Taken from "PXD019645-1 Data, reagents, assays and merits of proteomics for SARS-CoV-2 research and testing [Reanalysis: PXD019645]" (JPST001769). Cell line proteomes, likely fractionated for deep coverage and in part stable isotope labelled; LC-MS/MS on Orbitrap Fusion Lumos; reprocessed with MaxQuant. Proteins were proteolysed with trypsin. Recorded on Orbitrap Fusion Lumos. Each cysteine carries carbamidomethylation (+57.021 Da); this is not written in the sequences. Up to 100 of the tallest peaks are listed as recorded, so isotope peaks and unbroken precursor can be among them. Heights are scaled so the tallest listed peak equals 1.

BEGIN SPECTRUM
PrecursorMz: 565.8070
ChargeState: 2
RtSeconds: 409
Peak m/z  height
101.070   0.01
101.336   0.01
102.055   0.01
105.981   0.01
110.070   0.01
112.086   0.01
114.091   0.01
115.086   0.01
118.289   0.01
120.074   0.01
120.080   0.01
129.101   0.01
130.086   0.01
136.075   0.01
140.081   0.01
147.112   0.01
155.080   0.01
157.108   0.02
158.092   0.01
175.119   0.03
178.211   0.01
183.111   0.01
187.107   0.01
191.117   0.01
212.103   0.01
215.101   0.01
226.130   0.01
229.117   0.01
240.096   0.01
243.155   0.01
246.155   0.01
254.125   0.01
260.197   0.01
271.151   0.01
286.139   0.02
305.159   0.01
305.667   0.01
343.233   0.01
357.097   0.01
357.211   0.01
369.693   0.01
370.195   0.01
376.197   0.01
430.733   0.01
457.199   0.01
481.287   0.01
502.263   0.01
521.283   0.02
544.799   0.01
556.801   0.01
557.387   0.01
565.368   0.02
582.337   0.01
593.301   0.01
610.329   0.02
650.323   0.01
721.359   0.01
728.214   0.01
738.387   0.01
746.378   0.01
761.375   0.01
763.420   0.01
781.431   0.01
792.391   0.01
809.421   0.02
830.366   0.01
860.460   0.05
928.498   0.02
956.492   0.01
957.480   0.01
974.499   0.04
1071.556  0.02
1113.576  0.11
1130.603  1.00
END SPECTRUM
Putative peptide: RNPLEQAFR
Assignment confidence: 99%
PTMs: none; Molecular formula: C49H79N17O14; Calculated mass: 1129.5992 Da; Precursor error: +0.2 ppm; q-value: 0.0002; Residues the ladder does not order: P3-L4
Matched peaks: 101.070 (imm Q); 102.055 (imm E); 112.086 (imm R-NH3); 120.080 (imm F); 157.108 (y1-H2O); 158.092 (y1-NH3); 175.119 (y1); 243.155 (a2); 254.125 (b2-NH3); 271.151 (b2); 305.159 (y2-NH3); 305.667 (b5^2+); 376.197 (y3-NH3); 430.733 (y7^2+); 481.287 (b4); 521.283 (y4); 556.801 (precursor-H2O^2+); 582.337 (a5); 593.301 (b5-NH3); 610.329 (b5); 650.323 (y5); 721.359 (b6-NH3); 738.387 (b6); 746.378 (y6-NH3); 781.431 (a7); 792.391 (b7-NH3); 809.421 (b7); 860.460 (y7); 928.498 (a8); 956.492 (b8); 957.480 (y8-NH3); 974.499 (y8); 1130.603 (precursor)